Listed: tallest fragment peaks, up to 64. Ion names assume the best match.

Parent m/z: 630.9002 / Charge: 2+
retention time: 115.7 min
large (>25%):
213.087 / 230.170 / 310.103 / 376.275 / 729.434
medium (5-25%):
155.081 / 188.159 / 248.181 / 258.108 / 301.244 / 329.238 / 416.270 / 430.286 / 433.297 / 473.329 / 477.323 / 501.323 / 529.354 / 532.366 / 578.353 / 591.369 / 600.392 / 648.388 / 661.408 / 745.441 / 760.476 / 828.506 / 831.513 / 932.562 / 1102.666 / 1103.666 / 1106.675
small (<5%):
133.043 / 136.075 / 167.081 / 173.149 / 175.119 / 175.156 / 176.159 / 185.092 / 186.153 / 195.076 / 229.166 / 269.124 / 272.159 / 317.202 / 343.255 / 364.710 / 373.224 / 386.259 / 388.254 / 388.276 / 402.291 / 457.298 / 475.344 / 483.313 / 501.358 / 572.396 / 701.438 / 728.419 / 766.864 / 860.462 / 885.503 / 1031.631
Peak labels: 376.275 y1 +K[+229.1629], 433.297 y2 +G, 532.366 y3 +V, 661.408 y4 +E, 760.476 y5 +V, 831.513 y6 +A, 932.562 y7 +T, 329.238 b1 +[+229.1629]-V, 430.286 b2 +T, 501.323 b3 +A, 600.392 b4 +V, 729.434 b5 +E, 828.506 b6 +V, 416.270 y2-NH3, 483.313 b3-H2O, 301.244 a1, 402.291 a2, 473.329 a3, 572.396 a4, 701.438 a5, 272.159 int TAV, 230.170 intact tag
First choice: [+229.1629]-VTAVEVGK[+229.1629]
Confidence: almost certain
Modified residues: a TMT 6/10/11-plex tag on the N-terminus and a TMT 6/10/11-plex tag on K8
Chemical formula: C51[13C]8H103N11[15N]2O16
Monoisotopic mass: 1259.7855 Da
Precursor mass error: +0.3 ppm
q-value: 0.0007
Protein: ATPase MORC2 (MORC2, Q9Y6X9)
Precursor neutral mass: 1259.786 Da
Stretches of unproven order: none

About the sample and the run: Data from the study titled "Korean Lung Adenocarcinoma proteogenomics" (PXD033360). Sample: Homo sapiens. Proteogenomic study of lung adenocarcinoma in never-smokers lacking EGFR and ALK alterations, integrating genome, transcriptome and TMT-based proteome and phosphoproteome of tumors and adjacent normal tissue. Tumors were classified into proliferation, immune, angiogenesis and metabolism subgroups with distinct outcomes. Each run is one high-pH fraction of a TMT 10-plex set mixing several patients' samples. The sample: material: lung tissue; clinical group: never-smoker lung adenocarcinoma without EGFR or ALK alteration; extract: tryptic peptides, high-pH reversed-phase fraction, global proteome; fraction: 2. Cleavage enzyme: trypsin. For these measurements the instrument was Q Exactive and fragmentation was done by HCD.